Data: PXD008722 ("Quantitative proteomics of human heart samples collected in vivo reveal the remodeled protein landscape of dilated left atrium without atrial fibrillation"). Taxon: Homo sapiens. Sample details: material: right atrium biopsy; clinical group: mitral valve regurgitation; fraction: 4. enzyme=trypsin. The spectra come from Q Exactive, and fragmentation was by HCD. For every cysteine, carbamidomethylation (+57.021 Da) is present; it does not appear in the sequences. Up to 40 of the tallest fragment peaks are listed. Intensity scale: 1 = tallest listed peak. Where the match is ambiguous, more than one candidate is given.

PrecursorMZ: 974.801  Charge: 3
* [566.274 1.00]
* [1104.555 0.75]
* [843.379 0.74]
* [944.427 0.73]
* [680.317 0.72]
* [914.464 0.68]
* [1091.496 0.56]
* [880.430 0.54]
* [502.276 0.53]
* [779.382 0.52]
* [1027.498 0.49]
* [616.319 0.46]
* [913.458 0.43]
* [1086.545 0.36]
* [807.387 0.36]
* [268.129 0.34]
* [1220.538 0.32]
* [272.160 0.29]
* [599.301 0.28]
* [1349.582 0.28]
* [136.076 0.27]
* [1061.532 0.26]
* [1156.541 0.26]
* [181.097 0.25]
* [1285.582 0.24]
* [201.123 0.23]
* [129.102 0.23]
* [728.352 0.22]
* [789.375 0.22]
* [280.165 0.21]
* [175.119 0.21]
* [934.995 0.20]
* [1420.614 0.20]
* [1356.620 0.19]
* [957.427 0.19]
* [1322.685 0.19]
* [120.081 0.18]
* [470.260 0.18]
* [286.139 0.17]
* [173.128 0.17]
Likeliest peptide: EKYSIGEPTVPSTLAEEFTYNPFM[Oxidation]R - 90%
Elemental formula: C132H196N30O43S | Calculated mass: 2921.3793 Da | Matched intensity: 79% | Bond coverage: 11 of 24 | Source protein: Hydroxyacylglutathione hydrolase, mitochondrial (HAGH, Q16775) | Residues whose order the peaks leave open: E1-E7, P8-V10, P11-L14, P22-M24
Labelled peaks: 120.081 -> imm. F, 136.076 -> imm. Y, 173.128 -> int. SI-CO, 175.119 -> y1, 201.123 -> int. SI, 268.129 -> int. PST-H2O, 286.139 -> int. PST, 470.260 -> int. PSTLA, 502.276 -> y4-CH4SO, 566.274 -> y4, 599.301 -> int. PSTLAE, 616.319 -> y5-CH4SO, 680.317 -> y5, 779.382 -> y6-CH4SO, 789.375 -> b7-H2O, 807.387 -> b7, 843.379 -> y6, 880.430 -> y7-CH4SO, 944.427 -> y7, 1027.498 -> y8-CH4SO, 1086.545 -> b10-H2O, 1091.496 -> y8, 1104.555 -> b10, 1156.541 -> y9-CH4SO, 1220.538 -> y9, 1285.582 -> y10-CH4SO, 1349.582 -> y10, 1356.620 -> y11-CH4SO, 1420.614 -> y11